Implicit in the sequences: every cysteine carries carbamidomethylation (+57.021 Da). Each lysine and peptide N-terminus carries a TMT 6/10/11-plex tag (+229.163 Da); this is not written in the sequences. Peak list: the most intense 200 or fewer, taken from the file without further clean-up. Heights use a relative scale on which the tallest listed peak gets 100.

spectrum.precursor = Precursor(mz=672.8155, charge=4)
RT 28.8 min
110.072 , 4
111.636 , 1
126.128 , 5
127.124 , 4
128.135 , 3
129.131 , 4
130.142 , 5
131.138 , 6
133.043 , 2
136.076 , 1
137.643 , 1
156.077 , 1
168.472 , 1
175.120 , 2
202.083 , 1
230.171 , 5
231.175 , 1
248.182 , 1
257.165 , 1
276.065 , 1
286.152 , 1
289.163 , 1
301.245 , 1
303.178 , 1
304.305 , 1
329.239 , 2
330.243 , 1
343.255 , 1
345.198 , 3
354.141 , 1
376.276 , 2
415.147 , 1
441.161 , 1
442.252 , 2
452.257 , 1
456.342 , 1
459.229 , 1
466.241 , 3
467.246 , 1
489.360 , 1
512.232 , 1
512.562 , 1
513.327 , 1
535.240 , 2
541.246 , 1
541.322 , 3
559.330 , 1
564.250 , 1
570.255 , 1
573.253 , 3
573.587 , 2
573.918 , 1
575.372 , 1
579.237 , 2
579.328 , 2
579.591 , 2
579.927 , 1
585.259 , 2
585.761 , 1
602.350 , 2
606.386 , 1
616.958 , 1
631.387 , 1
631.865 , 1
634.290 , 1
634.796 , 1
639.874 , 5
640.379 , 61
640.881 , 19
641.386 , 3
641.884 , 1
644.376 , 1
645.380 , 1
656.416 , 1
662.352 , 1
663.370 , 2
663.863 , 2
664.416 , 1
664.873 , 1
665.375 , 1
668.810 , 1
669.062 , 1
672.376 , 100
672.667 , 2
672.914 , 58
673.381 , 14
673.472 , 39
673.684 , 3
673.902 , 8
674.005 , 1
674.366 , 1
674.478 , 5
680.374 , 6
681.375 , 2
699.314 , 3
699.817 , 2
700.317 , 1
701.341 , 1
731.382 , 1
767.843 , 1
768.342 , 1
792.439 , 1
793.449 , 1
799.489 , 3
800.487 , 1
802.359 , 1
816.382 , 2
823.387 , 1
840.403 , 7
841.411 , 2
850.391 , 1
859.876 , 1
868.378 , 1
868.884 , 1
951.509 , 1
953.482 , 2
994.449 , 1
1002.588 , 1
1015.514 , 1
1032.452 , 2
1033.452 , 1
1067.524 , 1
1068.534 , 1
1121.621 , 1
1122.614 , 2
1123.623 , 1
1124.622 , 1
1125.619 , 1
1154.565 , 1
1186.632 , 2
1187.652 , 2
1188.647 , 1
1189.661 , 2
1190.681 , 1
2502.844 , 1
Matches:
* DPVCDTDHVEHSNLCTLYQR, 99%
Chemical formula: C109[13C]4H175N32[15N]O39S2 | Monoisotopic mass: 2687.2271 Da | Share of listed intensity explained: 20% | Bond coverage: 17 of 19 | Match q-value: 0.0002 | Neutral mass: 2687.233 Da | Residues whose order the peaks leave open: T6-D7, V9-E10
Labelled peaks: y1 = 175.120, y2 = 303.178, y3 = 466.241, y4 = 579.328, y5 = 680.374, y6 = 840.403, y7 = 953.482, y8 = 1067.524, y9 = 1154.565, y16++ = 994.449, b1 = 345.198, b2 = 442.252, b3 = 541.322, b4 = 701.341, b5 = 816.382, b7 = 1032.452, b8++ = 585.259, b10++ = 699.314, b11++ = 767.843, b11+++ = 512.232, b12+++ = 541.246, b13++ = 868.378, b14+++ = 616.958, y2-NH3 = 286.152, y6-NH3 = 823.387, b12-H2O++ = 802.359, b13-NH3++ = 859.876, a3 = 513.327, int. TDH = 354.141, imm H = 110.072, imm C(cam) = 133.043, imm Y = 136.076, cleaved tag = 230.171, tag reporter = 126.128, tag reporter = 127.124, tag reporter = 128.135, tag reporter = 129.131, tag reporter = 130.142, tag reporter = 131.138, cleaved tag iso1 = 231.175, y3 iso1 = 467.246, b11+++ iso1 = 512.562, b8++ iso1 = 585.761, y5 iso1 = 681.375, b10++ iso1 = 699.817, b10++ iso2 = 700.317, b11++ iso1 = 768.342, y6 iso1 = 841.411, b13++ iso1 = 868.884, b7 iso1 = 1033.452, y8 iso1 = 1068.534

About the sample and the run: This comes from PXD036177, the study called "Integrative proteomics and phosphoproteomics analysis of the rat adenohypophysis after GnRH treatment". Sample origin: Rattus norvegicus. The digesting enzyme was trypsin. Tandem mass spectra were obtained on Q Exactive HF by means of HCD fragmentation.